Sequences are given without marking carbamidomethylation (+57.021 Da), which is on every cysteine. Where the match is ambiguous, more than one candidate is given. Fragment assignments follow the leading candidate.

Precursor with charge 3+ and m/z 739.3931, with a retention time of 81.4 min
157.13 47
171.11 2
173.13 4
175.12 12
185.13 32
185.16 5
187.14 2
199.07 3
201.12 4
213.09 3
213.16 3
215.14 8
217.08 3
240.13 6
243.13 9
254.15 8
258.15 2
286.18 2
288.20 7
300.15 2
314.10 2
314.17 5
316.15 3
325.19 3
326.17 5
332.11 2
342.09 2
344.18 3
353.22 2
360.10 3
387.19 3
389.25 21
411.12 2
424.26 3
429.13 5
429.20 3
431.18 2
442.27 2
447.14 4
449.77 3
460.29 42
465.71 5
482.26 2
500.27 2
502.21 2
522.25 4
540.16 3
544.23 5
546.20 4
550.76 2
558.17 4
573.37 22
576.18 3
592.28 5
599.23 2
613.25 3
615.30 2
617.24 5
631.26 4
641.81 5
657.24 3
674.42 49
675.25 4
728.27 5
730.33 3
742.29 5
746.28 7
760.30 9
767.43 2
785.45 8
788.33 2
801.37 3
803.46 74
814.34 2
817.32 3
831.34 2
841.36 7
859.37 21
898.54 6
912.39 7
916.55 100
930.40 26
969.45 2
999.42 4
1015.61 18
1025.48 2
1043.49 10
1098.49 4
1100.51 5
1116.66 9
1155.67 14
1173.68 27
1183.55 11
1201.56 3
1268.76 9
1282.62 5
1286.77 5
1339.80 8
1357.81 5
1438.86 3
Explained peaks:
| m/z | ion |
|---|---|
| 157.13 | a2 |
| 171.11 | int VA |
| 173.13 | int TV-CO |
| 175.12 | y1 |
| 185.13 | b2 |
| 185.16 | int VI-CO |
| 187.14 | int TL-CO |
| 199.07 | int SE-H2O |
| 201.12 | int TV |
| 213.16 | int VI |
| 215.14 | int TL |
| 217.08 | int SE |
| 240.13 | int GTV-H2O |
| 243.13 | int LE |
| 258.15 | int GTV |
| 286.18 | a3 |
| 288.20 | y2 |
| 300.15 | int EVA |
| 314.10 | int DSE-H2O |
| 314.17 | b3 |
| 316.15 | int SEV |
| 326.17 | int IET-H2O |
| 332.11 | int DSE |
| 342.09 | int EDD-H2O |
| 344.18 | int IET |
| 360.10 | int EDD |
| 387.19 | int SEVA |
| 389.25 | y3 |
| 429.20 | b4 |
| 431.18 | int DSEV |
| 447.14 | int EDDS |
| 449.77 | y8-H2O^2 |
| 460.29 | y4 |
| 544.23 | b5 |
| 573.37 | y5 |
| 613.25 | b6-H2O |
| 631.26 | b6 |
| 674.42 | y6 |
| 742.29 | b7-H2O |
| 760.30 | b7 |
| 785.45 | y7-H2O |
| 803.46 | y7 |
| 841.36 | b8-H2O |
| 859.37 | b8 |
| 898.54 | y8-H2O |
| 912.39 | b9-H2O |
| 916.55 | y8 |
| 930.40 | b9 |
| 1015.61 | y9 |
| 1025.48 | b10-H2O |
| 1043.49 | b10 |
| 1100.51 | b11 |
| 1116.66 | y10 |
| 1155.67 | y11-H2O |
| 1173.68 | y11 |
| 1183.55 | b12-H2O |
| 1201.56 | b12 |
| 1268.76 | y12-H2O |
| 1282.62 | b13-H2O |
| 1286.77 | y12 |
| 1339.80 | y13-H2O |
| 1357.81 | y13 |
| 1438.86 | y14-H2O |
Matches:
1. ALEDDSEVALGTVIETLATLR [very high, 99%]
Modified residues: none
Calculated monoisotopic mass: 2215.1584 Da
Bond coverage: 19 of 20
Taxon: Cupriavidus necator

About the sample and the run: Sample: Cupriavidus necator H16. Recorded for this sample: strain: H16 (DSM 428); genome: GCA_000009285.2; material: whole cells; setting: chemostat steady state; medium: minimal medium, ammonium limitation (fructose carbon source); dilution rate: 0.20 per hour. The enzyme used for digestion was trypsin. Acquisition: HCD on Q Exactive HF.